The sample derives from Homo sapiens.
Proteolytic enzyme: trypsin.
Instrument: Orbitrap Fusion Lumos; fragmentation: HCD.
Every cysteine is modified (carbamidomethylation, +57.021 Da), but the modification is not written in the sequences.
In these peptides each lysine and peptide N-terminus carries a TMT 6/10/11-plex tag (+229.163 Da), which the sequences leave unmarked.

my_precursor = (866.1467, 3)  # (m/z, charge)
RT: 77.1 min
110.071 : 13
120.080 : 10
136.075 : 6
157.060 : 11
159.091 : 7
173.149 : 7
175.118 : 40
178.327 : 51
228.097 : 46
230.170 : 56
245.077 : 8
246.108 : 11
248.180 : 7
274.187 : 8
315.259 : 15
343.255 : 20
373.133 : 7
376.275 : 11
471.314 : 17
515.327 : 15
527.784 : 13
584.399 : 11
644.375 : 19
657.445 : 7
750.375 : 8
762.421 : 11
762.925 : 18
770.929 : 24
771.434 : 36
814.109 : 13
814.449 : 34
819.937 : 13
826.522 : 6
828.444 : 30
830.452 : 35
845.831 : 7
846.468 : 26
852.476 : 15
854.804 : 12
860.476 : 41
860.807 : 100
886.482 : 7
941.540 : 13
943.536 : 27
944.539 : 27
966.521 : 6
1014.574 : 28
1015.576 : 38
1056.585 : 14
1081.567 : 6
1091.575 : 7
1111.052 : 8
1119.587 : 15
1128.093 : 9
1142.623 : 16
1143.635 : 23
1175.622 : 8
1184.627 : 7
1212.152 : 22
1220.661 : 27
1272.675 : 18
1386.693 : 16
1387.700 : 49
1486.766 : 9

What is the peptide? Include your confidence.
{"LQLLEDDKENRYWIFR": "confident"}

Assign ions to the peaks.
p-NH3(3+) iso1 (860.81), whole tag (230.17), p-NH3(3+) (860.48), y1 (175.12), y9(2+) iso1 (771.43), y10(2+) (828.44), y9(2+) (770.93), b1 (343.26), b9-H2O(2+) (762.93), b2 (471.31), a1 (315.26), b7 (1056.59), b6 (941.54), y7(2+) (527.78), y10-NH3(2+) (819.94), b3 (584.40), y9-NH3(2+) (762.42), imm F (120.08), imm W (159.09), imm Y (136.08), b13(2+) (1081.57), b5 (826.52)

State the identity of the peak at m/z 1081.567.
m/z 1081.567 represents b13(2+), namely the first 13 residues (LQLLEDDKENRYW), charge 2+.

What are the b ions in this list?
b1, b2, b3, b5, b6, b7 and b13.